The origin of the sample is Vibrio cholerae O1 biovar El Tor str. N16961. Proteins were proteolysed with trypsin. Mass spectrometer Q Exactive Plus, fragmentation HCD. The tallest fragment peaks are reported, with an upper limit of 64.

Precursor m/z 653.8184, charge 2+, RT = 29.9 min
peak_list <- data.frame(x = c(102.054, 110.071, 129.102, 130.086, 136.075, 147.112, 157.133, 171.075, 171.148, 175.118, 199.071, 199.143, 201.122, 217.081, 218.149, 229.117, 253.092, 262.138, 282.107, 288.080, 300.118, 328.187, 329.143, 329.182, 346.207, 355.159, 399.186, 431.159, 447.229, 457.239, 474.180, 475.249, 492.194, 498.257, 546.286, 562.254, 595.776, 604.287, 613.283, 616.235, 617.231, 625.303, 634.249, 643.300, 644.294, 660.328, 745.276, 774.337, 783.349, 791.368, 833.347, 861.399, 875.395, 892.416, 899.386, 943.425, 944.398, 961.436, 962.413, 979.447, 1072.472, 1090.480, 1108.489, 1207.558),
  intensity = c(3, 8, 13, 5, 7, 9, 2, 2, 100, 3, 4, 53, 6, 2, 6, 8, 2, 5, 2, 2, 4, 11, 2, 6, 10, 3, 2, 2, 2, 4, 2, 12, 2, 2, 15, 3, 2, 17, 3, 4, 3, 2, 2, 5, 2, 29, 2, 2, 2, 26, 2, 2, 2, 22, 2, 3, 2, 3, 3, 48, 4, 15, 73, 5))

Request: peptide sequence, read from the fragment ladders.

Charge 2+ and m/z 653.8184 put the neutral mass of the precursor at 1305.622 Da.

In the y series, reading runs from the C-terminus and begins at water plus a proton (19.018):
y1 147.112: +128.094 = K
y2 218.149: +71.037 = A
y3 346.207: +128.058 = Q
y4 475.249: +129.042 = E
y5 546.286: +71.037 = A
y6 660.328: +114.042 = N
y7 791.368: +131.040 = M
y8 892.416: +101.048 = T
y9 979.447: +87.031 = S
y10 1108.489: +129.042 = E
y11 1207.558: +99.069 = V
MH+ minus the last y ion: 99.07 = V

b ions in order from the N-terminus, measured from a proton (1.007):
b2 199.143: +198.136 = a mass that would fit V + V
b3 328.187: +129.044 = E

VVESTMNAEQAK is the matched peptide, and its calculated mass is 1305.623 Da.

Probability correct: 99%
Marked peaks: 102.054 is imm(E), 129.102 is y1-H2O, 130.086 is y1-NH3, 147.112 is y1, 171.148 is a2, 199.071 is ES-H2O internal, 199.143 is b2, 201.122 is y2-NH3, 217.081 is ES internal, 218.149 is y2, 229.117 is VE internal, 328.187 is b3, 329.143 is AEQ internal, 329.182 is y3-NH3, 346.207 is y3, 457.239 is y4-H2O, 475.249 is y4, 498.257 is b5-H2O, 546.286 is y5, 604.287 is y11^2, 643.300 is y6-NH3, 660.328 is y6, 774.337 is y7-NH3, 791.368 is y7, 875.395 is y8-NH3, 892.416 is y8, 944.398 is b9-NH3, 962.413 is y9-NH3, 979.447 is y9, 1090.480 is y10-H2O, 1108.489 is y10, 1207.558 is y11